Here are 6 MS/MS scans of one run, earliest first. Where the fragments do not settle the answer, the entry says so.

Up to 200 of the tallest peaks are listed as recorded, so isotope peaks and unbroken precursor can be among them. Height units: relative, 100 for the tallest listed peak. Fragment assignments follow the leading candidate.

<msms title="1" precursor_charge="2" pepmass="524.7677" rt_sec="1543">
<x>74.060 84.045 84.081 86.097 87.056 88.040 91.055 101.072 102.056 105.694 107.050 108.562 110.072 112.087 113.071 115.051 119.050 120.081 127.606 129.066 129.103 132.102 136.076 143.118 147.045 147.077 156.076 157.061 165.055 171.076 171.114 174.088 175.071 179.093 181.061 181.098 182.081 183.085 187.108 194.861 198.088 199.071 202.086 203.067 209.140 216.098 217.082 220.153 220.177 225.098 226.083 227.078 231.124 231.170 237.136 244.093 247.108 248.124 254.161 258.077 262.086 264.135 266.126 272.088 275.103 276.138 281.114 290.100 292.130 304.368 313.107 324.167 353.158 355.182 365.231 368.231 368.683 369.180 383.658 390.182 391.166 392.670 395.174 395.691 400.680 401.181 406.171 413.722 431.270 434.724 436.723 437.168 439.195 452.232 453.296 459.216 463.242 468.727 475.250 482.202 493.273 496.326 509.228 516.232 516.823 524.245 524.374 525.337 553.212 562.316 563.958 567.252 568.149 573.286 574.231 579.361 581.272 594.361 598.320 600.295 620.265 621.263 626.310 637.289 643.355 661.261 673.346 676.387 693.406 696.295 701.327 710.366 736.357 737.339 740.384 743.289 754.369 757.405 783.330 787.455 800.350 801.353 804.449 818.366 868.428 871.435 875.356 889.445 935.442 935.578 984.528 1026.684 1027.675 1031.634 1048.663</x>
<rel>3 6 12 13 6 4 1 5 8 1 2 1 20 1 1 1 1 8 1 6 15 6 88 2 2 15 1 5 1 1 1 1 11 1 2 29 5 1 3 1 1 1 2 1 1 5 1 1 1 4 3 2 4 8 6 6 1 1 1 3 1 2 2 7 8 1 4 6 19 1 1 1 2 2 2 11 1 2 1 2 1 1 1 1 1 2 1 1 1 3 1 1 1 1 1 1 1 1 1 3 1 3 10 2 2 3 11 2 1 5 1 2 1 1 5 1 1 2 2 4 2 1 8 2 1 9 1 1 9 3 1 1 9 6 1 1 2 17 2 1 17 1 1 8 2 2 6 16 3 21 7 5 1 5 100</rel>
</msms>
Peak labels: 132.102 = y(1)+; 231.170 = y(2)+; 368.231 = y(3)+; 496.326 = y(4)+; 643.355 = y(5)+; 757.405 = y(6)+; 292.130 = b(2)+; 406.171 = b(3)+; 553.212 = b(4)+; 818.366 = b(6)+; 459.216 = b(7)++; 579.361 = y(5)-CH4SO+; 693.406 = y(6)-CH4SO+; 740.384 = y(6)-NH3+; 868.428 = y(7)-NH3+; 434.724 = y(7)-NH3++; 275.103 = b(2)-NH3+; 754.369 = b(6)-CH4SO+; 800.350 = b(6)-H2O+; 400.680 = b(6)-H2O++; 264.135 = a(2)+; 365.231 = int KHV; 390.182 = int NM[+15.9949]K; 84.045 = immonium Q-NH3; 84.081 = immonium K-NH3; 86.097 = immonium L/I; 87.056 = immonium N; 101.072 = immonium Q; 110.072 = immonium H; 136.076 = immonium Y; 801.353 = b(6)-H2O+ M+1
Matches:
#1 YQNM[+15.9949]KHVI, probability 99%
Molecular formula: C46H73N13O13S; Intensity explained: 36%; Bond coverage: 6 of 7; Protein's organism: Homo sapiens; Precursor neutral mass: 1047.521 Da

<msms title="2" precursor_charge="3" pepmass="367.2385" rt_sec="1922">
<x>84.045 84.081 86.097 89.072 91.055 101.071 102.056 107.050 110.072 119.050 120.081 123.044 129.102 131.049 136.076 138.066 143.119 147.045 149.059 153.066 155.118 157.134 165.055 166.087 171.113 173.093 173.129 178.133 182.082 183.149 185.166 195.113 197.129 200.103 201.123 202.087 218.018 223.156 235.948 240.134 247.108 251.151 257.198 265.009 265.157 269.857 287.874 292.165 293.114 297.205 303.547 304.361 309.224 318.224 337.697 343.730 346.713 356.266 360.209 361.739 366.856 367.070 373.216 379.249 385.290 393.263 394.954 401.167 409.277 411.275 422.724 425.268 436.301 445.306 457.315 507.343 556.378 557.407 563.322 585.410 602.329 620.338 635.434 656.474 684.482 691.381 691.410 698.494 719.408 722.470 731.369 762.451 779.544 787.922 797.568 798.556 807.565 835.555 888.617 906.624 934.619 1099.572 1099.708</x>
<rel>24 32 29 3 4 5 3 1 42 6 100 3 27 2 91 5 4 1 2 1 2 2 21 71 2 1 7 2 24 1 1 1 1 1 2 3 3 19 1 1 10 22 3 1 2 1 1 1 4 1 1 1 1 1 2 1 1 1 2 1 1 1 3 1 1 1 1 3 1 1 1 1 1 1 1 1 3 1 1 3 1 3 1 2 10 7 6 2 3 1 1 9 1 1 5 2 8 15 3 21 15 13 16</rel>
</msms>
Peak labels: 166.087 = y(1)+; 265.157 = y(2)+; 251.151 = b(2)+; 379.249 = b(3)+; 507.343 = b(4)+; 635.434 = b(5)+; 318.224 = b(5)++; 722.470 = b(6)+; 361.739 = b(6)++; 835.555 = b(7)+; 934.619 = b(8)+; 409.277 = b(7)-H2O++; 223.156 = a(2)+; 807.565 = a(7)+; 906.624 = a(8)+; 1099.708 = precursor+; 173.129 = int SI-CO; 201.123 = int SI; 257.198 = int KK; 457.315 = int KKSI; 84.081 = immonium K-NH3; 86.097 = immonium L/I; 110.072 = immonium H; 120.081 = immonium F
Matches:
#1 HLKKKSIVF, probability 99%
Molecular formula: C53H90N14O11; Intensity explained: 53%; Bond coverage: 7 of 8; Protein's organism: Homo sapiens; Precursor neutral mass: 1098.694 Da

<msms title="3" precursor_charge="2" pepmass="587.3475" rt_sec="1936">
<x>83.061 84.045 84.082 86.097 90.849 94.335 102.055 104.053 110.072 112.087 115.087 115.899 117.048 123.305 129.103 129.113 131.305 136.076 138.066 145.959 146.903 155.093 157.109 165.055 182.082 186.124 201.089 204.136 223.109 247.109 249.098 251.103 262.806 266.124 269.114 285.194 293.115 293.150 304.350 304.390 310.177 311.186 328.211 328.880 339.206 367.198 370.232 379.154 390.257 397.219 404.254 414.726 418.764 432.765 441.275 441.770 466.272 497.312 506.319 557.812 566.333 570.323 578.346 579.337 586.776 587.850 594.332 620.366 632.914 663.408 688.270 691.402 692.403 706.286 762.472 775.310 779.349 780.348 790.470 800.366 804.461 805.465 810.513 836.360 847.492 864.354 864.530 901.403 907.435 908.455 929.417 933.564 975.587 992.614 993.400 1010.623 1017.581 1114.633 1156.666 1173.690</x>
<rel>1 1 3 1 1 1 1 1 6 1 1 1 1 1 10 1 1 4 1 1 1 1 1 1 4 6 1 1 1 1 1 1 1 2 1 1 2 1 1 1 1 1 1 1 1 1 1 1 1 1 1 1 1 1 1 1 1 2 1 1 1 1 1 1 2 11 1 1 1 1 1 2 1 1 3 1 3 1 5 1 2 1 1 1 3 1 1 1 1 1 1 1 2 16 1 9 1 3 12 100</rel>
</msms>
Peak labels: 182.082 = y(1)+; 310.177 = y(2)+; 367.198 = y(3)+; 466.272 = y(4)+; 594.332 = y(6)+; 804.461 = y(8)+; 1017.581 = y(10)+; 370.232 = b(3)+; 404.254 = b(8)++; 432.765 = b(9)++; 992.614 = b(10)+; 293.150 = y(2)-NH3+; 620.366 = b(6)-NH3+; 691.402 = b(7)-NH3+; 790.470 = b(8)-NH3+; 847.492 = b(9)-NH3+; 975.587 = b(10)-NH3+; 129.113 = a(1)+; 578.346 = precursor-H2O++; 1173.690 = precursor+; 285.194 = int VGK; 311.186 = int GRP; 339.206 = int PLGA; 84.082 = immonium K-NH3; 86.097 = immonium L/I; 112.087 = immonium R-NH3; 136.076 = immonium Y; 692.403 = b(7)-NH3+ M+1; 805.465 = y(8)+ M+1
Matches:
#1 RGRPLGAVGKY, probability 90%
Molecular formula: C52H88N18O13; Intensity explained: 61%; Bond coverage: 7 of 10; Precursor neutral mass: 1172.680 Da

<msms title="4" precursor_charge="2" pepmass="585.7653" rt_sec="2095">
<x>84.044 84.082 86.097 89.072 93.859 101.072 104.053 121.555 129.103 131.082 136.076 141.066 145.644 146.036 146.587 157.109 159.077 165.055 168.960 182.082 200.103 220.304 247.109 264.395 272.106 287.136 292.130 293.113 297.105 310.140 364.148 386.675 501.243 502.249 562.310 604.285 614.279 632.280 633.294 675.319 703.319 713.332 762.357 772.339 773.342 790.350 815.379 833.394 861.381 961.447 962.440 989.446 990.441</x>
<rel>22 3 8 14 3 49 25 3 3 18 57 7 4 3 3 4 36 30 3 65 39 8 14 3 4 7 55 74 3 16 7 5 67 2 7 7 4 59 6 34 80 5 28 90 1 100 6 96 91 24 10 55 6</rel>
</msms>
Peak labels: 182.082 = y(1)+; 310.140 = y(2)+; 501.243 = b(5)+; 632.280 = b(6)+; 703.319 = b(7)+; 790.350 = b(8)+; 861.381 = b(9)+; 989.446 = b(10)+; 292.130 = y(2)-H2O+; 293.113 = y(2)-NH3+; 364.148 = y(3)-NH3+; 614.279 = b(6)-H2O+; 772.339 = b(8)-H2O+; 386.675 = b(8)-H2O++; 604.285 = a(6)+; 675.319 = a(7)+; 762.357 = a(8)+; 833.394 = a(9)+; 961.447 = a(10)+; 131.082 = int AS-CO; 141.066 = int AS-H2O; 159.077 = int AS; 200.103 = int AQ; 287.136 = int SAQ; 84.044 = immonium E-H2O; 101.072 = immonium Q; 104.053 = immonium M; 136.076 = immonium Y; 502.249 = b(5)+ M+1; 773.342 = b(8)-H2O+ M+1; 990.441 = b(10)+ M+1
Matches:
#1 RASGEMASAQY, probability 99%
Molecular formula: C47H75N15O18S; Intensity explained: 89%; Bond coverage: 6 of 10; Protein's organism: Homo sapiens; Precursor neutral mass: 1169.516 Da

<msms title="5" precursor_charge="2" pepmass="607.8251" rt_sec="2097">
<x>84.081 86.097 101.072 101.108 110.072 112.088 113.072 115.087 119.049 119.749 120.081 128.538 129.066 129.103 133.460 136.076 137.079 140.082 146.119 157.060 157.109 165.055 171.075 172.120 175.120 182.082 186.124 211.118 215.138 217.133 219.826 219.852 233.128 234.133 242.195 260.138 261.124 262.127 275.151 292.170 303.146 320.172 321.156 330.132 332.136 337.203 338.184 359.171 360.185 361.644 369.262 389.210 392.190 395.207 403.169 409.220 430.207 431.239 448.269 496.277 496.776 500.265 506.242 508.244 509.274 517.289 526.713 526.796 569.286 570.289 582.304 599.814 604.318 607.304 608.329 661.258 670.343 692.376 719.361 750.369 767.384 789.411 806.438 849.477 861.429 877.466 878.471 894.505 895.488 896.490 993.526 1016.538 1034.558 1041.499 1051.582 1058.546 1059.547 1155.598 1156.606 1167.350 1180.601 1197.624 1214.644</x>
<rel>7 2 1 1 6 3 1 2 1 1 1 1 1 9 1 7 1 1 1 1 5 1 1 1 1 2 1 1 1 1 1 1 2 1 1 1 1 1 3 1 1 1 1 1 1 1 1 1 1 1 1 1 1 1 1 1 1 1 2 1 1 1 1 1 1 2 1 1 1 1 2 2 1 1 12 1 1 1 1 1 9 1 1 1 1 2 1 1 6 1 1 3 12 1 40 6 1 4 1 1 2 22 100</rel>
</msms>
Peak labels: -
Matches: no peptide assigned
Precursor neutral mass: 1213.636 Da

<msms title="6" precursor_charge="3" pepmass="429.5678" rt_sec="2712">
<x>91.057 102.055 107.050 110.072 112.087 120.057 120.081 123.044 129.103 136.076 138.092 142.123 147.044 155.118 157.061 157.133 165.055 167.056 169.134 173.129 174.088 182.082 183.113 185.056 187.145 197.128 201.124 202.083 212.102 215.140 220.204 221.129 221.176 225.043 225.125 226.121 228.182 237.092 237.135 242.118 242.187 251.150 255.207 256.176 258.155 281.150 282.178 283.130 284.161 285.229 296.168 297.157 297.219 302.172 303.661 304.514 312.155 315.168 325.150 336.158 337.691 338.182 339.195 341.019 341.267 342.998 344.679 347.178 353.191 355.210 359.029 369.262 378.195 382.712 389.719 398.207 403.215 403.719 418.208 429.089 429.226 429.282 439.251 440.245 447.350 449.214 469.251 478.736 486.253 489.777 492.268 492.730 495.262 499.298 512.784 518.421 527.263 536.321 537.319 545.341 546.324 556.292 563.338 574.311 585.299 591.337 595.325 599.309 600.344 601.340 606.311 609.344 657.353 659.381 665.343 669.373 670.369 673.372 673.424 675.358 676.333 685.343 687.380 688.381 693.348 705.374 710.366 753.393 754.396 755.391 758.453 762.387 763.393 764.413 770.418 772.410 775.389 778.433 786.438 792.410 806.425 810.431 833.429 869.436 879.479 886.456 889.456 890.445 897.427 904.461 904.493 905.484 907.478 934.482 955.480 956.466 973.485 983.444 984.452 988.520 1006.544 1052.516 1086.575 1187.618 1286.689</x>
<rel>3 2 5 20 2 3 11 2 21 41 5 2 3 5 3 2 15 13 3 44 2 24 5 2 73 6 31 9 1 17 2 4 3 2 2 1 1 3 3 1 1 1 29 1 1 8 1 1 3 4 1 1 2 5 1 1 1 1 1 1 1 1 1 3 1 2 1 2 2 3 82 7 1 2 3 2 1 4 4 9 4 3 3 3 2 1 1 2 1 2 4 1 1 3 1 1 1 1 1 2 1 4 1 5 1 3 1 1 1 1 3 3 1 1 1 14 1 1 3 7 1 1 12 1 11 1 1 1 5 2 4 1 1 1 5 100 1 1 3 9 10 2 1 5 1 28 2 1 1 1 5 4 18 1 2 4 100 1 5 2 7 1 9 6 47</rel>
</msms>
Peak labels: 182.082 = y(1)+; 281.150 = y(2)+; 418.208 = y(3)+; 574.311 = y(4)+; 675.358 = y(5)+; 338.182 = y(5)++; 772.410 = y(6)+; 886.456 = y(7)+; 973.485 = y(8)+; 1086.575 = y(9)+; 1187.618 = y(10)+; 201.124 = b(2)+; 1006.544 = b(9)+; 657.353 = y(5)-H2O+; 754.396 = y(6)-H2O+; 378.195 = y(6)-NH3++; 955.480 = y(8)-H2O+; 956.466 = y(8)-NH3+; 478.736 = y(8)-NH3++; 183.113 = b(2)-H2O+; 495.262 = b(9)-NH3++; 173.129 = a(2)+; 1286.689 = precursor+; 174.088 = int SN-CO; 187.145 = int TI-CO; 197.128 = int TI-H2O; 202.083 = int SN; 212.102 = int NP; 215.140 = int TI; 237.135 = int HV; 258.155 = int TR; 284.161 = int TIS-H2O; 297.157 = int ISN-H2O; 302.172 = int TIS; 315.168 = int ISN; 355.210 = int PTR; 469.251 = int NPTR; 492.268 = int PTRH; 591.337 = int PTRHV; 110.072 = immonium H; 112.087 = immonium R-NH3; 136.076 = immonium Y
Matches:
#1 VTISNPTRHVY, probability 99%
Molecular formula: C57H91N17O17; Intensity explained: 58%; Bond coverage: 10 of 10; Precursor neutral mass: 1285.682 Da

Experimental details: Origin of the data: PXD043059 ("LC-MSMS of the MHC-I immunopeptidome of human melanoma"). Sample from Homo sapiens. Conditions of this sample: extract: MHC class I immunoprecipitated peptides. Sample preparation did not include digestion with a protease. The measurements were made on orbitrap.